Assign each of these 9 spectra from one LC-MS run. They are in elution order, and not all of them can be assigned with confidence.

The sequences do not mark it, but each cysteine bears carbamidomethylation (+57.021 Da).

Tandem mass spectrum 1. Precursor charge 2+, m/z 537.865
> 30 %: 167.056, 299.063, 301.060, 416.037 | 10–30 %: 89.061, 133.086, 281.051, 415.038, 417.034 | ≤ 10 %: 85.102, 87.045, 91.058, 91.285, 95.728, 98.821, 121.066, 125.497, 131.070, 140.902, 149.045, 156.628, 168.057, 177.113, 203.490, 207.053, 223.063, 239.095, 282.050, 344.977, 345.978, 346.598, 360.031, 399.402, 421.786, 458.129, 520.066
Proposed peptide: not identified
Neutral mass: 1073.715 Da

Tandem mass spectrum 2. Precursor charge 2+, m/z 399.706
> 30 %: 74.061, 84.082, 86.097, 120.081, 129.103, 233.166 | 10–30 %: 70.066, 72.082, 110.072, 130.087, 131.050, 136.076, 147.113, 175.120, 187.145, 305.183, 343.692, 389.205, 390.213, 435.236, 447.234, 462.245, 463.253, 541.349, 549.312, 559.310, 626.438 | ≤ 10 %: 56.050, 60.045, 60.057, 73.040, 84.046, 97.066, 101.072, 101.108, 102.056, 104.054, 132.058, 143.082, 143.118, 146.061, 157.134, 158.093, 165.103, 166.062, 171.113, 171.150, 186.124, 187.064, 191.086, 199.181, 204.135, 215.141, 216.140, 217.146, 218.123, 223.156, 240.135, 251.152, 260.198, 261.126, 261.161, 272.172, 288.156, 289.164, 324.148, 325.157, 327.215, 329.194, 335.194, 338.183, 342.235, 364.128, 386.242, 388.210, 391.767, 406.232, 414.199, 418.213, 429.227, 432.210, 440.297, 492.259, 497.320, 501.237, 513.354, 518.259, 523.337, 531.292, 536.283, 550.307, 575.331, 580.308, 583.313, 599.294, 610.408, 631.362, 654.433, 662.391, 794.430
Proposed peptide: unassigned
Neutral mass: 797.397 Da

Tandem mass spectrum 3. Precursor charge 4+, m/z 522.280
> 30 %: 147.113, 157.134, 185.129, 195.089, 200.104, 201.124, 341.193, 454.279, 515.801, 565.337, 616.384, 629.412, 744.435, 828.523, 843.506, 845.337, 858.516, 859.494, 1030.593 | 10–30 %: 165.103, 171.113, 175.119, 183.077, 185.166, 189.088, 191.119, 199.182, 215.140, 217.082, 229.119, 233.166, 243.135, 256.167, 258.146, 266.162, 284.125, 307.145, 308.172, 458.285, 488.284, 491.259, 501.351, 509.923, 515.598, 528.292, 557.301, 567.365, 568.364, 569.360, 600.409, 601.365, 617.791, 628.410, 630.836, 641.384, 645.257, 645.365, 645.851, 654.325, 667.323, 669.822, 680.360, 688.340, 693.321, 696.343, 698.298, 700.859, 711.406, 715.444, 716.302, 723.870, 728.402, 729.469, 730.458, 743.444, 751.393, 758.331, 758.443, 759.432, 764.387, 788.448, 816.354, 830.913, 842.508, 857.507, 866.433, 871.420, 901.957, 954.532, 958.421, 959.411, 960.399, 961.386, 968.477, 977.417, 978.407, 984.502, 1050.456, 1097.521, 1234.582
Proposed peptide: unidentified
Neutral mass: 2085.091 Da

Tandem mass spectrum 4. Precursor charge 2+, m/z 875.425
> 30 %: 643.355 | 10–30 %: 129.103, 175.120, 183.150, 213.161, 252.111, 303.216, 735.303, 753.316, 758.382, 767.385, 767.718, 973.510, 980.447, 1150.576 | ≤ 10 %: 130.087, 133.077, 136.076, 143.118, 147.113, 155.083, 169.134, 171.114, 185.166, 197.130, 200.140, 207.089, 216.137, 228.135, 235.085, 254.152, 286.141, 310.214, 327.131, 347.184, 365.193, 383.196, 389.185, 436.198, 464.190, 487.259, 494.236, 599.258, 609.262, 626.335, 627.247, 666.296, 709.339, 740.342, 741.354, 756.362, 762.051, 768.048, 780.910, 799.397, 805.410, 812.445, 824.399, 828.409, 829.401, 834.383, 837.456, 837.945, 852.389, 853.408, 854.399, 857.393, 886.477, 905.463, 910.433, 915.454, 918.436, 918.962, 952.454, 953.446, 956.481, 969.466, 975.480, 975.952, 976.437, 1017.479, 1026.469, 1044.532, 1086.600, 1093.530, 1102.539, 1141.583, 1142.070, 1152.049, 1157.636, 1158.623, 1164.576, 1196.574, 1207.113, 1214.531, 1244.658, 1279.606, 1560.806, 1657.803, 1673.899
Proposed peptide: not identified
Neutral mass: 1748.835 Da

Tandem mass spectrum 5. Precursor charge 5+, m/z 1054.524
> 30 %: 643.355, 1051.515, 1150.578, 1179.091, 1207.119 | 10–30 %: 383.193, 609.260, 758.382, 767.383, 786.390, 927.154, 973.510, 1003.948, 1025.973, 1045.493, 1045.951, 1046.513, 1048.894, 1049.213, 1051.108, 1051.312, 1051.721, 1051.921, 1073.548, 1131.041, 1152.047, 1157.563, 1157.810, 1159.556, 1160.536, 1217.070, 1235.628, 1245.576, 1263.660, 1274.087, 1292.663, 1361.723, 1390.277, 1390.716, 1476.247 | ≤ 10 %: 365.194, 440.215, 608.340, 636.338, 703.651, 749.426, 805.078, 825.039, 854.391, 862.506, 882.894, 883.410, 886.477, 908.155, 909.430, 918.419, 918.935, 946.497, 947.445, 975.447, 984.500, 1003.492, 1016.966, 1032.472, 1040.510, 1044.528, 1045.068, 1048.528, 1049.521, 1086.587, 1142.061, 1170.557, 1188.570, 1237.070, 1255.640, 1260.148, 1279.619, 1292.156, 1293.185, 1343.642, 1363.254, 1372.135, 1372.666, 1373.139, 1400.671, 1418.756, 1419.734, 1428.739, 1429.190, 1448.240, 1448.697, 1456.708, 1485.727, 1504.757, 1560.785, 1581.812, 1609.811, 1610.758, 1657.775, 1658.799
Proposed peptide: unidentified
Neutral mass: 5267.584 Da

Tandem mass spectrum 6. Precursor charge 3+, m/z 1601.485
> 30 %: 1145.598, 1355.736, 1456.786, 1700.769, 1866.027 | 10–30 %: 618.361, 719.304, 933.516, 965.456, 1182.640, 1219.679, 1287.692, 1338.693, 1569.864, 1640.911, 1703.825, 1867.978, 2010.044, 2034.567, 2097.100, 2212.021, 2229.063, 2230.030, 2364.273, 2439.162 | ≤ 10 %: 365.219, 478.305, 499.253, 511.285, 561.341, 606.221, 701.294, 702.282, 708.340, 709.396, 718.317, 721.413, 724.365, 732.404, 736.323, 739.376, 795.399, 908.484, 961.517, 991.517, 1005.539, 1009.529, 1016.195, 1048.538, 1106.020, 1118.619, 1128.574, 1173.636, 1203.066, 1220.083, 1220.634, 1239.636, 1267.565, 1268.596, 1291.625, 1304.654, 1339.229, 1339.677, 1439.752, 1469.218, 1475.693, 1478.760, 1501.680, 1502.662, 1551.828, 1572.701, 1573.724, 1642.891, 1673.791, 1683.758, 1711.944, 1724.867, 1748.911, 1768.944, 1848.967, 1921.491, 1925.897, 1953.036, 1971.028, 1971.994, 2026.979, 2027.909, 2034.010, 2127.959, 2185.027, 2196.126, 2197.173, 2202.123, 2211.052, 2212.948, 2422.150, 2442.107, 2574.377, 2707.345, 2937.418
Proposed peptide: no reliable match
Neutral mass: 4801.433 Da

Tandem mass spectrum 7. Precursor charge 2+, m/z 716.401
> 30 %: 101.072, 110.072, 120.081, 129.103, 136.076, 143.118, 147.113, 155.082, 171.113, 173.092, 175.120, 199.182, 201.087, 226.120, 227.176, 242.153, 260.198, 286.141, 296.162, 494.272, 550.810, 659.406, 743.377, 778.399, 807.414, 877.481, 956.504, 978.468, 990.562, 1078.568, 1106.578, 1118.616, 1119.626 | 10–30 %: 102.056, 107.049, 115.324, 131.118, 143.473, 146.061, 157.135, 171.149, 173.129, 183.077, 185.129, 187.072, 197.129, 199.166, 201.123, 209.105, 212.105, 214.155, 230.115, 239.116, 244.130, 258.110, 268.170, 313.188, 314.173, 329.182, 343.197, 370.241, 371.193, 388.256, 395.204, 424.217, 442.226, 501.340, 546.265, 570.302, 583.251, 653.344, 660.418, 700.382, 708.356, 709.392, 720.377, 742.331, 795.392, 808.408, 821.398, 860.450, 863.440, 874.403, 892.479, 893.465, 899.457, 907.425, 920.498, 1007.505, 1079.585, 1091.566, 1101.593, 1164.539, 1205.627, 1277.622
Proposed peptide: LAEQIATLCATLK
ID confidence: strong
Alternative assignments: none in contention
Share of listed intensity explained: 23%
Species: Homo sapiens
Neutral mass: 1430.787 Da
Peak annotations: 101.072 (Q immonium); 102.056 (E immonium); 129.103 (y1-H2O); 147.113 (y1); 157.135 (a2); 185.129 (b2); 260.198 (y2); 296.162 (b3-H2O); 314.173 (b3); 424.217 (b4-H2O); 442.226 (b4); 550.810 (y10-H2O²⁺); 709.392 (b7-H2O); 860.450 (y8-NH3); 877.481 (y8); 990.562 (y9); 1101.593 (y10-NH3); 1118.616 (y10); 1119.626 (y10+i)

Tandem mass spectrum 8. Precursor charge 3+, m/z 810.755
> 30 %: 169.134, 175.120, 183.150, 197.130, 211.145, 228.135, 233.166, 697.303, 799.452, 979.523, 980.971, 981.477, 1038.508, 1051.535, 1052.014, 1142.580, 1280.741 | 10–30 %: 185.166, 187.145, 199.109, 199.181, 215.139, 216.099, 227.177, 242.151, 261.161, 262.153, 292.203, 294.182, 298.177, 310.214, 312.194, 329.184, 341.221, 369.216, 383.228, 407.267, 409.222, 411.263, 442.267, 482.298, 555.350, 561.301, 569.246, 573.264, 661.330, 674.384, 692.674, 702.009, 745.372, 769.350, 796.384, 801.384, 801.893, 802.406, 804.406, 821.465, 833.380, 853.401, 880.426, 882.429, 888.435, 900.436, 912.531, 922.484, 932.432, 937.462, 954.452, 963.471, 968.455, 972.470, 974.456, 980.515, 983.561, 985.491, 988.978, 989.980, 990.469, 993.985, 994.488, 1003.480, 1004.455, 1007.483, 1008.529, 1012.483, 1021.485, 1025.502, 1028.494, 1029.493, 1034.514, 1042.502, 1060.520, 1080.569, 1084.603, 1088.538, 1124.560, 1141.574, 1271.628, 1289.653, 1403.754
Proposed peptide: NKSENPMVQLFYGTFLTEGVR
ID confidence: strong
Alternative assignments: none in contention
Share of listed intensity explained: 19%
Species: Homo sapiens
Neutral mass: 2429.243 Da
Peak annotations: 175.120 (y1); 329.184 (y6-NH3²⁺); 561.301 (y5); 573.264 (b5); 674.384 (y6); 796.384 (b14-H2O²⁺); 821.465 (y7); 882.429 (b8-H2O); 900.436 (b8); 922.484 (y8); 979.523 (y9); 1028.494 (b9); 1042.502 (y18-NH3²⁺); 1124.560 (b10-NH3); 1141.574 (b10); 1142.580 (y10); 1271.628 (b11-NH3); 1289.653 (y11)

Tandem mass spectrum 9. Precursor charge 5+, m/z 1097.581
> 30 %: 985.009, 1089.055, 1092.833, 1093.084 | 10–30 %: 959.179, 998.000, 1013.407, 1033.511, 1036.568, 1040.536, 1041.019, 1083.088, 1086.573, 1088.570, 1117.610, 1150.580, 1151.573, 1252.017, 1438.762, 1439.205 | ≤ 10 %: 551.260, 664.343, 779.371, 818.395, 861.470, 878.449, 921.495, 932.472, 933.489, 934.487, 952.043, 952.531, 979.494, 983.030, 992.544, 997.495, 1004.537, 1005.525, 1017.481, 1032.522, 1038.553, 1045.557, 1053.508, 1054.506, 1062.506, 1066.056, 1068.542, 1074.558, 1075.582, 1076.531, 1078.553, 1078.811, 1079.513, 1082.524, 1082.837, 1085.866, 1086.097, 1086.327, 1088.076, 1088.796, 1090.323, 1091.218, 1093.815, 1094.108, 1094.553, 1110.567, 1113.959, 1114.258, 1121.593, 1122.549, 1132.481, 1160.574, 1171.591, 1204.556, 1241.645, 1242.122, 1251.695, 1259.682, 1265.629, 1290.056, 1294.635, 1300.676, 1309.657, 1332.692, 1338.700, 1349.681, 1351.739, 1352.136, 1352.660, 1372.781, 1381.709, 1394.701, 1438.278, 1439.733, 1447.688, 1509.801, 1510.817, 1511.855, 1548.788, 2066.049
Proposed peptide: unassigned
Neutral mass: 5482.869 Da

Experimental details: The origin of the sample is Homo sapiens. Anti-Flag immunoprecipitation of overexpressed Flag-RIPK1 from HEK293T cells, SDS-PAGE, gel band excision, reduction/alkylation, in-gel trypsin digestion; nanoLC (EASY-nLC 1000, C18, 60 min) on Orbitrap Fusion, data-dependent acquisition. Sample conditions: strain: HEK293T; material: cells; genotype: overexpression of Flag-tagged human RIPK1; treatment: anti-Flag pull-down of Flag-RIPK1; extract: anti-Flag immunoprecipitate, in-gel tryptic digest. The proteins had been digested by trypsin. Run on Orbitrap Fusion, fragmented with HCD.